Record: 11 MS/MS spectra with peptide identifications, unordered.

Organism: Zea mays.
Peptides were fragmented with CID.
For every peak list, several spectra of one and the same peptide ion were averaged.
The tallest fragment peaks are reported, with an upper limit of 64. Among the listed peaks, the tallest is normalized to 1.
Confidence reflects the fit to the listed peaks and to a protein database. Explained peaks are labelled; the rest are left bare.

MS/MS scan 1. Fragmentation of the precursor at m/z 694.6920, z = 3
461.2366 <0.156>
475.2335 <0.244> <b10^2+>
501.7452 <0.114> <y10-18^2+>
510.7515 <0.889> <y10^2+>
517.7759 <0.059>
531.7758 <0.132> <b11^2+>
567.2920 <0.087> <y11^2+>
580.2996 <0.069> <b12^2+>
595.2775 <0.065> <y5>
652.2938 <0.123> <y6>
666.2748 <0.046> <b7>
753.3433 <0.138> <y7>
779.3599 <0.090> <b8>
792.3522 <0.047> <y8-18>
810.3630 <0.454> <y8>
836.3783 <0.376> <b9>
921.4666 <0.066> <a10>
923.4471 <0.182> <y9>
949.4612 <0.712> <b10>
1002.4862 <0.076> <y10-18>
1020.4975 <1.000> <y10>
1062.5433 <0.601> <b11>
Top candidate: GPDHSTALGLIPLGTGSDFAR
Estimated probability: 99%
Mods: none
Order taken from the database: G1-A7, S17-R21

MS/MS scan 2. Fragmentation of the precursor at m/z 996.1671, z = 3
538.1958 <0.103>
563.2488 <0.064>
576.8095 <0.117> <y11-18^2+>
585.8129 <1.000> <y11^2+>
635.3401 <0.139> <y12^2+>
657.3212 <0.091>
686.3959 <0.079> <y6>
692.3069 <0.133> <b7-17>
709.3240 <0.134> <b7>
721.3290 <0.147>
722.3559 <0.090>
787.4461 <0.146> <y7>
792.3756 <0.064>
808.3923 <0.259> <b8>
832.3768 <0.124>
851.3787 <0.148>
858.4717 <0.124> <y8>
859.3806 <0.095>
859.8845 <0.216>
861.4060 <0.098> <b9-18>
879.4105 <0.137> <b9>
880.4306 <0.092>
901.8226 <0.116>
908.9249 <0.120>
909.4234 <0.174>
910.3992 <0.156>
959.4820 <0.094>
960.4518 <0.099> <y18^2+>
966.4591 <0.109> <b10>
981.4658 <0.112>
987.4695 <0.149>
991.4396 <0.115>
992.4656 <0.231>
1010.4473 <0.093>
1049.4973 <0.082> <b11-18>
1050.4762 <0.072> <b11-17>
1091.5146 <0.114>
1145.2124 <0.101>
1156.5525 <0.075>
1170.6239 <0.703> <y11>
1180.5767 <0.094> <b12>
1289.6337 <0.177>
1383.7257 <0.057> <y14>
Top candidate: FGQSAAFVASTLMEYGGVPQSATPESLLK
Estimated probability: 90%
Mods: none
Order taken from the database: F1-F7, M13-Y15, P19-S21, P24-K29

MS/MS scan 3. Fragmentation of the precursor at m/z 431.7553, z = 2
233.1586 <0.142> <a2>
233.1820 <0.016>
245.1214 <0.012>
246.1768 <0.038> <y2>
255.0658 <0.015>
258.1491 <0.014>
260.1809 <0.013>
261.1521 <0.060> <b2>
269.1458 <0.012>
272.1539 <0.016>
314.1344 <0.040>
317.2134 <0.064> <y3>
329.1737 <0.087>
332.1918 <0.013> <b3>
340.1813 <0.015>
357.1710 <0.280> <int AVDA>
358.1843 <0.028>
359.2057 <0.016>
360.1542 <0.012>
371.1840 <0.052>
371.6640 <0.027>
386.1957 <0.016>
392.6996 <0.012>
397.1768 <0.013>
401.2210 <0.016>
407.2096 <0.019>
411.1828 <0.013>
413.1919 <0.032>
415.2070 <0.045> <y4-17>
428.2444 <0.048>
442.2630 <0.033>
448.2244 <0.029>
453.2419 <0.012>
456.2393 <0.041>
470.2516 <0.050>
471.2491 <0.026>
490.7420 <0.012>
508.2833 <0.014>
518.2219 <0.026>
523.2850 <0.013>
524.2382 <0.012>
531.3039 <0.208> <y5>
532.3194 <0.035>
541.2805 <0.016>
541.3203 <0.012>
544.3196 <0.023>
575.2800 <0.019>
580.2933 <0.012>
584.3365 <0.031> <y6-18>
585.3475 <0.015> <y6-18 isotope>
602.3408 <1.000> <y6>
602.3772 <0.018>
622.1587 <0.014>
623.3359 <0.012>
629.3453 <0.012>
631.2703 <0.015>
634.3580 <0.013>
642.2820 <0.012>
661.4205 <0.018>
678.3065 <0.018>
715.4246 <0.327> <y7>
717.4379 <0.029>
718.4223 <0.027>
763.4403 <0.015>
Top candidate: FLAVDAVK
Estimated probability: 98%
Mods: none
Order taken from the database: V4-D5, V7-K8

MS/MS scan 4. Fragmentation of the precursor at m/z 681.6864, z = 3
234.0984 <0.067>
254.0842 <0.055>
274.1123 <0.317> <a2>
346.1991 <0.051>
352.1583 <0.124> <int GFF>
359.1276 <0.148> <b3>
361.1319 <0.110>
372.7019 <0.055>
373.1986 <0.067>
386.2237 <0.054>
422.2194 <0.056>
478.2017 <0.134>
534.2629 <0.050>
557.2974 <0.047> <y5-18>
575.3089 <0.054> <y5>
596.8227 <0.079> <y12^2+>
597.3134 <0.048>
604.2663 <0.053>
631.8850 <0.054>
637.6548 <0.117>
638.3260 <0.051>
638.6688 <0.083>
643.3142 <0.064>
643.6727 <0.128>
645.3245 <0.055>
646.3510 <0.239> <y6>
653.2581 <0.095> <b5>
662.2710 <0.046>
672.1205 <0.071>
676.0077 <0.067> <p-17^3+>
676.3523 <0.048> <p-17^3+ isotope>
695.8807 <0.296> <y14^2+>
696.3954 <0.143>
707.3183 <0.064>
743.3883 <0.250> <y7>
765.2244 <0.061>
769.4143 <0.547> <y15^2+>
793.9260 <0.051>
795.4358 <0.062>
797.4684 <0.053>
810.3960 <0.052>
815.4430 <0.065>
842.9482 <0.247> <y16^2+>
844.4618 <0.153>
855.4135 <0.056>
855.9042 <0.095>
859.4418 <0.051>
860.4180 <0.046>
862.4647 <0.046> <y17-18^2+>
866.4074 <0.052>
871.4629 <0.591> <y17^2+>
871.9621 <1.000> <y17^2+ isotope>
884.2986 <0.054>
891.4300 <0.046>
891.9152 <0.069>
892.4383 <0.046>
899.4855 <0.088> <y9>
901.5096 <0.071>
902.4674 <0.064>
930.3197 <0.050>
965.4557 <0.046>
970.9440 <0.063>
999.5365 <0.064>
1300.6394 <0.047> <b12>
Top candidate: DWGFFVVVGHGVPAETVAR
Estimated probability: 99%
Mods: none
Order taken from the database: D1-W2, V8-H10, G11-V12, E15-R19

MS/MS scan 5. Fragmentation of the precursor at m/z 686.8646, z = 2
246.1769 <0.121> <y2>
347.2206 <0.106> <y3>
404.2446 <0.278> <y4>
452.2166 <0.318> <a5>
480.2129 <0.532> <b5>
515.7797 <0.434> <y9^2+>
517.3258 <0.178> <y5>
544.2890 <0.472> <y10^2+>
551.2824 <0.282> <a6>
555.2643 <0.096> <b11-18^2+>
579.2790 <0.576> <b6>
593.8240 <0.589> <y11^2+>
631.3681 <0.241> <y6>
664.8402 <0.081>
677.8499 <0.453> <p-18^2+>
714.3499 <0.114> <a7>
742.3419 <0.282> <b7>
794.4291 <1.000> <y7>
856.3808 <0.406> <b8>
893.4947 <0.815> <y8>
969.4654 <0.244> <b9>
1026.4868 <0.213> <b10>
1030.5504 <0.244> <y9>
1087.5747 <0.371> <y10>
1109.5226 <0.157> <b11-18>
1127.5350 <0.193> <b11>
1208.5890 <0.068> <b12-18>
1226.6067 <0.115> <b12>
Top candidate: GEVGHVYNIGTVK
Estimated probability: 99%
Mods: none
Order taken from the database: G1-E2

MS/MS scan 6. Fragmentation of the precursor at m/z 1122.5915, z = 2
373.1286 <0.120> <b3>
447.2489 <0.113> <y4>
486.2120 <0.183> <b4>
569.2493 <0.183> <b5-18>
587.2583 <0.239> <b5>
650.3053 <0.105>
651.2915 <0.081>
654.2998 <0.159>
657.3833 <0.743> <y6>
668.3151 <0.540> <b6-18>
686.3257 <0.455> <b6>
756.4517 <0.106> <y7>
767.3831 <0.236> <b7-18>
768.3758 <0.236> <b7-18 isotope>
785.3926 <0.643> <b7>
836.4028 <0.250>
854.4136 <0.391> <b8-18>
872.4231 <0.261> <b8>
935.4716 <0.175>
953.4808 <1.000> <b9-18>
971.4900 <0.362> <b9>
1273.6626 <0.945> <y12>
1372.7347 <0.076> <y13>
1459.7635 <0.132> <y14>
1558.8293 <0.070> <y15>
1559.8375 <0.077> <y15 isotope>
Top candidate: EENITVVSVPGSFEVPITAQK
Estimated probability: 99%
Mods: none
Order taken from the database: E1-N3, P10-E14, P16-I17, T18-K21

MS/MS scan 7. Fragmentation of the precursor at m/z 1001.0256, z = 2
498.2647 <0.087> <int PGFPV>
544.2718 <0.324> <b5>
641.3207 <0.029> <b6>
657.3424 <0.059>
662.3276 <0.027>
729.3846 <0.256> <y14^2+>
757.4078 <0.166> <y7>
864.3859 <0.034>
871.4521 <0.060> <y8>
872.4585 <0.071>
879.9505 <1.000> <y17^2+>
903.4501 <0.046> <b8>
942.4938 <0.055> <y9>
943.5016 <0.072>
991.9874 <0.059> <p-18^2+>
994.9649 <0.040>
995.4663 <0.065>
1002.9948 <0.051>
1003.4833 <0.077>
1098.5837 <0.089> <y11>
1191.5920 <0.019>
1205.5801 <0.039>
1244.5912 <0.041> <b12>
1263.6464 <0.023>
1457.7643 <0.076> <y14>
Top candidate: EIPGFPVYGVANPTVDGIR
Estimated probability: 90%
Mods: none
Order taken from the database: E1-I2, P3-F5, V7-Y8, G9-V10, P13-R19

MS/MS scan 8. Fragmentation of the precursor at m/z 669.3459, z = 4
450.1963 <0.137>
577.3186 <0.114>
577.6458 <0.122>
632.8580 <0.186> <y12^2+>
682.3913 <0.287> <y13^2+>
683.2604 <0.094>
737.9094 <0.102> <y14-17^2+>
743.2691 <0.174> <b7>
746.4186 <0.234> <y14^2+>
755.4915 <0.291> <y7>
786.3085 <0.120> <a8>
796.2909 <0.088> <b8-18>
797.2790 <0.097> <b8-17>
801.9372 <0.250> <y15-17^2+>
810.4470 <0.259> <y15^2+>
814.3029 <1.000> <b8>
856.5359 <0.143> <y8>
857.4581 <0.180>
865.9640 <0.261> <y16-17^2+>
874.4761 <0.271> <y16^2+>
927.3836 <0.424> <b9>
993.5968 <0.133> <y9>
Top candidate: GMSEHSNAIQQQVEAAHTPLALTLK
Estimated probability: 90%
Mods: none
Order taken from the database: G1-N7, E14-A16, P19-K25

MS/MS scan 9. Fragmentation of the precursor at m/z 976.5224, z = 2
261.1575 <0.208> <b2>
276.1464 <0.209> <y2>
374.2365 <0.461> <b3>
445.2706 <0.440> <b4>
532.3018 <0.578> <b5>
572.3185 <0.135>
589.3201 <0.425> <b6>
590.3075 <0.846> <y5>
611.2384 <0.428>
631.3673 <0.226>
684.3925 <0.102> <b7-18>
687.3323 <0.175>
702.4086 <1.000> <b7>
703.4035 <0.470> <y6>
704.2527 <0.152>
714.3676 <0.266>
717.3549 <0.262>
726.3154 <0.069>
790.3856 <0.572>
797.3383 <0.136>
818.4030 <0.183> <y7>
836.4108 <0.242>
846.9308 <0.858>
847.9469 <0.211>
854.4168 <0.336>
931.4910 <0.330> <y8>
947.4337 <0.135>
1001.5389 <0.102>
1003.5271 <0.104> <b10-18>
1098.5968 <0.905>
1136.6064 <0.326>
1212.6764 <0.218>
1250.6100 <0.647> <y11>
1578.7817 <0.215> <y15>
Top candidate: FLLASGLN[+0.9840]GFLDISQVEK
Estimated probability: 99%
Mods: deamidation on N8
Order taken from the database: F1-L2, N8-F10, S14-V16, E17-K18

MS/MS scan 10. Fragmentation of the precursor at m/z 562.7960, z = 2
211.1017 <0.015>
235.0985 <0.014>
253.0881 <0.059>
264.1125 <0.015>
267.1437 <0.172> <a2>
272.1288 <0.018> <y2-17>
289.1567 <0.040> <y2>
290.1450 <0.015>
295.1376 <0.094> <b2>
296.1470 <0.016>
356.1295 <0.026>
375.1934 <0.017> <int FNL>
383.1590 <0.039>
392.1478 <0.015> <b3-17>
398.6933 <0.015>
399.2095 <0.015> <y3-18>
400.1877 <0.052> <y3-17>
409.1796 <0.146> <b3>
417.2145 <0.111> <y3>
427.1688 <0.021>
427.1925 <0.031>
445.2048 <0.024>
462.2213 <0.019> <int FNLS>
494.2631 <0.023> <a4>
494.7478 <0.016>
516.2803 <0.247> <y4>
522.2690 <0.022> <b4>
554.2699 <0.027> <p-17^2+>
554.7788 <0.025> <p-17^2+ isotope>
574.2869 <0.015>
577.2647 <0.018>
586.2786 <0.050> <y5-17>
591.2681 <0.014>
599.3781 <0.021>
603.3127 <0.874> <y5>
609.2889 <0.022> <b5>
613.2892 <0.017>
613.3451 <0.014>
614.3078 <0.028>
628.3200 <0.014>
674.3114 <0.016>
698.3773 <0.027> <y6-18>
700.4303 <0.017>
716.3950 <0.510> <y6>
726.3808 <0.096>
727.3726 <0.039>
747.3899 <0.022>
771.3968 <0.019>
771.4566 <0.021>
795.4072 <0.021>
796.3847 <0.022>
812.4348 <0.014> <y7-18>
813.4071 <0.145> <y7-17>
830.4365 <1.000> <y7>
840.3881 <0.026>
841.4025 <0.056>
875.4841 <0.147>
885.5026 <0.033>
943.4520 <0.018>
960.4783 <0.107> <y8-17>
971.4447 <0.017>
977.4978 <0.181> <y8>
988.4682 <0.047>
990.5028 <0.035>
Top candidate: FFNLSVQNR
Estimated probability: 99%
Mods: none
Protein match: Single-stranded DNA-binding protein WHY1, chloroplastic (WHY1, B2LXS7)
Taxon: Zea mays
Order taken from the database: N8-R9

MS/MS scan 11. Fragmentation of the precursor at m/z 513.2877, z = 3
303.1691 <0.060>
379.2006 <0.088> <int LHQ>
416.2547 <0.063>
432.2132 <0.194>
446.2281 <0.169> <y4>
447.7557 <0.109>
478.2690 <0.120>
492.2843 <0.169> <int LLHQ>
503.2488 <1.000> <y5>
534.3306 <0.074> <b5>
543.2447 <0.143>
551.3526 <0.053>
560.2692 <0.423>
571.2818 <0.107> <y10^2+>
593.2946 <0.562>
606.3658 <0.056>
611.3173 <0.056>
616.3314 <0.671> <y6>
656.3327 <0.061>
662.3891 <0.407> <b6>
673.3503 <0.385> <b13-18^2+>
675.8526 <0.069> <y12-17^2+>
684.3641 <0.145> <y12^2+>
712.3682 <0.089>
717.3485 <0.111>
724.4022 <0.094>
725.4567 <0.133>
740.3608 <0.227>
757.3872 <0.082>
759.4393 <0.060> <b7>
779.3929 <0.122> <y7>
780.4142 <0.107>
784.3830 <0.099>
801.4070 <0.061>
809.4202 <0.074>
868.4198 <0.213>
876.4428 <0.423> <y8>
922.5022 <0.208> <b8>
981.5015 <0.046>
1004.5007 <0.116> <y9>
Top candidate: GLLLHQPYLGGVDR
Estimated probability: 99%
Mods: none
Order taken from the database: G1-L2, G11-R14